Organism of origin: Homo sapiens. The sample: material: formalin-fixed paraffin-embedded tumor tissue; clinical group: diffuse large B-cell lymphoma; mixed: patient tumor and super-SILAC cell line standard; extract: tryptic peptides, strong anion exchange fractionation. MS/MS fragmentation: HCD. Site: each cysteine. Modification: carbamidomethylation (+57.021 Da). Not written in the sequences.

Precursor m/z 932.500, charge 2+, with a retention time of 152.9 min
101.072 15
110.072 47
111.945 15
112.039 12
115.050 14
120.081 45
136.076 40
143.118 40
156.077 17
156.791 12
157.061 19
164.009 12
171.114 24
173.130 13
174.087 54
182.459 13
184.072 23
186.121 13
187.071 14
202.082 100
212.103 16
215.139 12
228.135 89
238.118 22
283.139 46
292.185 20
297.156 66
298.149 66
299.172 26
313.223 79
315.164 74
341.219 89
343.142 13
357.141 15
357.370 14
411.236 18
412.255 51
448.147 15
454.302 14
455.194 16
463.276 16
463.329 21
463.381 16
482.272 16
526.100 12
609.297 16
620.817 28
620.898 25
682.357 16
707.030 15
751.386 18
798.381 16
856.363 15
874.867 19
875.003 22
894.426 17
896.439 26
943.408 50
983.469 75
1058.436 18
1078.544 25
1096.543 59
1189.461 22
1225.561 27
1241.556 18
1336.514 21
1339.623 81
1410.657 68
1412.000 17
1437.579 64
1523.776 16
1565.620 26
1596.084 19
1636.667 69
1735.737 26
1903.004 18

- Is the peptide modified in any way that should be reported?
  Negative.

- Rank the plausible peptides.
  1. IGGILANELSVDEAALHAA (prob. 0.99)

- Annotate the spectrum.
  y3	298.149
y4	411.236
y5	482.272
y7	682.357
y9	896.439
y10	983.469
y11	1096.543
y13	1339.623
y15	1523.776
b2	171.114
b3	228.135
b4	341.219
b5	454.302
y11-H2O	1078.544
b8-NH3	751.386
a2	143.118
a4	313.223
internal LAN	299.172
internal ILAN	412.255
immonium H	110.072

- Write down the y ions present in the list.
  y3, y4, y5, y7, y9, y10, y11, y13 and y15.

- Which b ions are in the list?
  b2, b3, b4 and b5.

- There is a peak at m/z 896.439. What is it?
  The peak at m/z 896.439 belongs to y9, i.e. the last 9 residues (VDEAALHAA), charge 1+.

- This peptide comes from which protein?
  Ras GTPase-activating-like protein IQGAP1 (IQGAP1, P46940), residues 202 to 220; the same sequence is also encoded elsewhere (other genes: 1).